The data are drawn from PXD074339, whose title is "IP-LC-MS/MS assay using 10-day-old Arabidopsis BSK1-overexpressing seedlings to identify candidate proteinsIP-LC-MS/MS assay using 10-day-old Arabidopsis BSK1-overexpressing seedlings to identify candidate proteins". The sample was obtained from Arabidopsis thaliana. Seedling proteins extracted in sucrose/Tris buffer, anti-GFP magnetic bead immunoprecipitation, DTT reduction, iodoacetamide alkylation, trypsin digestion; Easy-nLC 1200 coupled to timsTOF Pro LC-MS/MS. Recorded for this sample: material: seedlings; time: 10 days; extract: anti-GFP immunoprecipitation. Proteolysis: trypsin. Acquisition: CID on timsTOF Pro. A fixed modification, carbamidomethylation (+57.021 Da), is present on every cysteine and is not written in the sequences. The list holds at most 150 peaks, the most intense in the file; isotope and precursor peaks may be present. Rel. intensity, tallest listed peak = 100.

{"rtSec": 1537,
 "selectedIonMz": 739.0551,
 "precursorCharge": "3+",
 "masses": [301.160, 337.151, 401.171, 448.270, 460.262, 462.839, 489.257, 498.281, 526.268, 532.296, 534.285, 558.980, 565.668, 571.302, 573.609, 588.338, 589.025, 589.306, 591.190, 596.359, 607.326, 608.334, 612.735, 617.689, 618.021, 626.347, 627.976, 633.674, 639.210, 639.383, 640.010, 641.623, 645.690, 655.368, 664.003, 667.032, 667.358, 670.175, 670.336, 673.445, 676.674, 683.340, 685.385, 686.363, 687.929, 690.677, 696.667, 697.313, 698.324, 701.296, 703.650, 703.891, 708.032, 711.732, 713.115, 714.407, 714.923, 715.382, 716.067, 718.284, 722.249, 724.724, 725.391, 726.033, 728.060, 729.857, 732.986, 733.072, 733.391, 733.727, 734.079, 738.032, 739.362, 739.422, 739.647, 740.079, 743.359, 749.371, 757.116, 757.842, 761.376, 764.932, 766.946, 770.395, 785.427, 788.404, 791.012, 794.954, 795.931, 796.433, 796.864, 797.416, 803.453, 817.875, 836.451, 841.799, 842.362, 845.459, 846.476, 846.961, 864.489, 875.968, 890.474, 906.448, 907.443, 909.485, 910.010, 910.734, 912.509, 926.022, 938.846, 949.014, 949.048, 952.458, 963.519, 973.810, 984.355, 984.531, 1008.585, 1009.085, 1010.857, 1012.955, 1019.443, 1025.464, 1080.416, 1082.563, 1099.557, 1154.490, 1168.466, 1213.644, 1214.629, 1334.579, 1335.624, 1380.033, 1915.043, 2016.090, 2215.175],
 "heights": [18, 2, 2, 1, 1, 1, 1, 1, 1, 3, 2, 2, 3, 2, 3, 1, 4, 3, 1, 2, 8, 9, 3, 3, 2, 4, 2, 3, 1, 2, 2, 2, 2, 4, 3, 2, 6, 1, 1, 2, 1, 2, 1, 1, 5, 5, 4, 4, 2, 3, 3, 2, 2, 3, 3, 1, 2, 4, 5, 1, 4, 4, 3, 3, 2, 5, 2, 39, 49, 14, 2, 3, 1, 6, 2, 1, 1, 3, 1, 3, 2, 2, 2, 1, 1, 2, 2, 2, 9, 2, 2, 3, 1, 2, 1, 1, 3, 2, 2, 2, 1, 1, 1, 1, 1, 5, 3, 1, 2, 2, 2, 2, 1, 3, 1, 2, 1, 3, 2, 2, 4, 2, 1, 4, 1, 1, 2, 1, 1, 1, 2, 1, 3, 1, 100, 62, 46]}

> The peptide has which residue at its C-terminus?
Lysine [K].

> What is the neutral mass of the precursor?
Neutral mass = 3 × (m/z − 1.00728) = 2214.143 Da.

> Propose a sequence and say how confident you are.
#1 AQTPQVYTIPPPREQM(ox)SKK: almost certain

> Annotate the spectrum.
ion	m/z
y16	1915.043
y17	2016.090
precursor-NH3^3	733.391
precursor	2215.175
precursor-H2O^3	733.072
precursor-NH3^3+i	733.727
y13^2	795.931
y10^2	607.326
y15^2	909.485
y11-NH3^2	655.368
y18^3	715.382
internal PQVYT	589.306
b13^2	725.391
b9-H2O	984.531
y14^2	845.459
b7	788.404
y13^2+i	796.433
b10	1099.557
y16-H2O^2	949.014
y14-H2O^2	836.451
b7-H2O	770.395
internal PPPR	448.270
b10-NH3	1082.563
y10	1213.644
b5	526.268